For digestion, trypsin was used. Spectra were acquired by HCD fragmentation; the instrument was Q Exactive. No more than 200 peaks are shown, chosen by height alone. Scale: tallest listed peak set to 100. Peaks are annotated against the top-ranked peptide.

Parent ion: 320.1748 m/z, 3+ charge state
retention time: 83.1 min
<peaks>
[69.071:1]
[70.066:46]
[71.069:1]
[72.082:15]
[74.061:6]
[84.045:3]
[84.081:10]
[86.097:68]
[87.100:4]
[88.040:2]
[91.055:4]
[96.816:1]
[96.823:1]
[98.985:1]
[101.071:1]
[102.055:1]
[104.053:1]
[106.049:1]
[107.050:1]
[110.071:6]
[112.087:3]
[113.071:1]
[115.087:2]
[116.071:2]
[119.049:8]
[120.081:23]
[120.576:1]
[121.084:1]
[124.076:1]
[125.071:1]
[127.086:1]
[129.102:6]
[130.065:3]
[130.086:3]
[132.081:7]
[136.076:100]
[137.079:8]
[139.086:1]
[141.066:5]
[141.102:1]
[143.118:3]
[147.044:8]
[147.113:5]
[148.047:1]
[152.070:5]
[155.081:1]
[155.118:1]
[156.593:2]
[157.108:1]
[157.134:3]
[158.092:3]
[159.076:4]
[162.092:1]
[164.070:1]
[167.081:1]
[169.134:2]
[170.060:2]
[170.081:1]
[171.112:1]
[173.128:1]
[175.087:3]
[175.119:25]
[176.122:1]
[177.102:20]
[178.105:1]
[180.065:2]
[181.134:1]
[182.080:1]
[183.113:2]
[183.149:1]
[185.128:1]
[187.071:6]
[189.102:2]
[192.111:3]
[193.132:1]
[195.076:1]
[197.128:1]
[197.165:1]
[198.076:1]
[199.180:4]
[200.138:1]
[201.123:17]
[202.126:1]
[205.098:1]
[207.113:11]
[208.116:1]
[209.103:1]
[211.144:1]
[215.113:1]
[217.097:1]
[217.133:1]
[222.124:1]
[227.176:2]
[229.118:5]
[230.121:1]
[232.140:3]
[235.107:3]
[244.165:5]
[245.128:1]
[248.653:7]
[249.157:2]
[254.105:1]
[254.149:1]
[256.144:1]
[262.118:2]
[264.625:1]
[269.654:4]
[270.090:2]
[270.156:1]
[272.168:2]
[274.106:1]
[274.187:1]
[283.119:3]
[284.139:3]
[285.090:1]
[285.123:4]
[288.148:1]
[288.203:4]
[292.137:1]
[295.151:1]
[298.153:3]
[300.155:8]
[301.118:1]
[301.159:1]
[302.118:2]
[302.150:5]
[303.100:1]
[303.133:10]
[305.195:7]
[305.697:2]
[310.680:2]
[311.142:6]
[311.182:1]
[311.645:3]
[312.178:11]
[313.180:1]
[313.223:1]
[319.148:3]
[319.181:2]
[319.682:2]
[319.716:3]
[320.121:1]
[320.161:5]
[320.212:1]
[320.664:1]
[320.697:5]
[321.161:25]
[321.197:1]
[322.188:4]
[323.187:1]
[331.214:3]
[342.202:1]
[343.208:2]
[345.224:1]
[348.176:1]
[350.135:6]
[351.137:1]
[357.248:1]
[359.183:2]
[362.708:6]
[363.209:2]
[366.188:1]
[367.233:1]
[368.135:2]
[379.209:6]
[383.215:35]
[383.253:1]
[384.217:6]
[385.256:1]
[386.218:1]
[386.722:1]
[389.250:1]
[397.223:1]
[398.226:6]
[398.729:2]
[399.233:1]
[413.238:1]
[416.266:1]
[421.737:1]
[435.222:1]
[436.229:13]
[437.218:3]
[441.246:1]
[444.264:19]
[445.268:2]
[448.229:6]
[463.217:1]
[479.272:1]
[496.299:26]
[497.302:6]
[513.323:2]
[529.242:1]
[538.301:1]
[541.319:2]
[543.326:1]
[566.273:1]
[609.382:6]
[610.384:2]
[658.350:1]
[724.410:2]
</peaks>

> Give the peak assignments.
175.119: y1+
312.178: y2+
156.593: y2++
383.215: y3+
192.111: y3++
496.299: y4+
248.653: y4++
609.382: y5+
305.195: y5++
724.410: y6+
362.708: y6++
398.226: y7++
235.107: b2+
350.135: b3+
463.217: b4+
157.108: y1-H2O+
158.092: y1-NH3+
295.151: y2-NH3+
366.188: y3-NH3+
479.272: y4-NH3+
217.097: b2-H2O+
207.113: a2+
435.222: a4+
157.134: internal LA-CO
159.076: internal AD-CO
185.128: internal LA
187.071: internal AD
199.180: internal LL-CO
201.123: internal DL-CO
209.103: internal AH
227.176: internal LL
229.118: internal DL
300.155: internal ADL
322.188: internal LAH
342.202: internal DLL
413.238: internal ADLL
86.097: immonium L/I
88.040: immonium D
110.071: immonium H
112.087: immonium R-NH3
136.076: immonium Y
87.100: immonium L/I 13C
137.079: immonium Y 13C
176.122: y1+ 13C
202.126: internal DL-CO 13C
208.116: a2+ 13C
230.121: internal DL 13C
249.157: y4++ 13C
301.159: internal ADL 13C
305.697: y5++ 13C
313.180: y2+ 13C
351.137: b3+ 13C
363.209: y6++ 13C
384.217: y3+ 13C
398.729: y7++ 13C
399.233: y7++ 13C2
497.302: y4+ 13C
610.384: y5+ 13C

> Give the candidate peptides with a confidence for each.
YADLLAHR (99%)

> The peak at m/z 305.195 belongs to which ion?
m/z 305.195 = y5++; the last 5 residues (LLAHR), charge 2+.

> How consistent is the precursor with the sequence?
The calculated m/z is 320.1750, so the error is -0.7 ppm.

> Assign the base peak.
The signal at m/z 136.076 corresponds to immonium Y, namely the immonium ion of tyrosine.